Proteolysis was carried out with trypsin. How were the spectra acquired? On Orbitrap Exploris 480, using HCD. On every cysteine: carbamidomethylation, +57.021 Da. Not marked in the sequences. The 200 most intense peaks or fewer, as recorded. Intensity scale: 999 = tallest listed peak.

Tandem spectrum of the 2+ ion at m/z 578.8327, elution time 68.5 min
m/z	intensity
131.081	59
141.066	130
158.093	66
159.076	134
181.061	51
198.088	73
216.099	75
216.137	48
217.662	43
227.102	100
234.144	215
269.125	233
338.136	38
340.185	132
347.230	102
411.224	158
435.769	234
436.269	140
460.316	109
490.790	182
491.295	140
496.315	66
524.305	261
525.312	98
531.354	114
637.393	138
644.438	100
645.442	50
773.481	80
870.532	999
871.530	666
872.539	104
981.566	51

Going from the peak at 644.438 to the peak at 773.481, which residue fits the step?
The difference is 129.043, which corresponds to glutamate (E), residue mass 129.043.

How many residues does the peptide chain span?
It has 11 residues.

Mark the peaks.
m/z 131.081: a2
m/z 141.066: b2-H2O
m/z 159.076: b2
m/z 198.088: internal SQ-H2O
m/z 216.099: internal SQ
m/z 216.137: y2-H2O
m/z 227.102: internal PE
m/z 234.144: y2
m/z 269.125: b3-H2O
m/z 340.185: internal PEL
m/z 347.230: y3
m/z 411.224: internal PELA
m/z 435.769: y8++
m/z 436.269: y8++ isotope
m/z 460.316: y4
m/z 490.790: y9-H2O++
m/z 491.295: y9-H2O++ isotope
m/z 531.354: y5
m/z 637.393: internal PELALI
m/z 644.438: y6
m/z 645.442: y6 isotope
m/z 773.481: y7
m/z 870.532: y8
m/z 871.530: y8 isotope
m/z 872.539: y8 2nd isotope
m/z 981.566: y9-NH3

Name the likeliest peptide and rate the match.
1) ASQPELALISK | high, 99%

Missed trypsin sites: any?
No missed cleavages.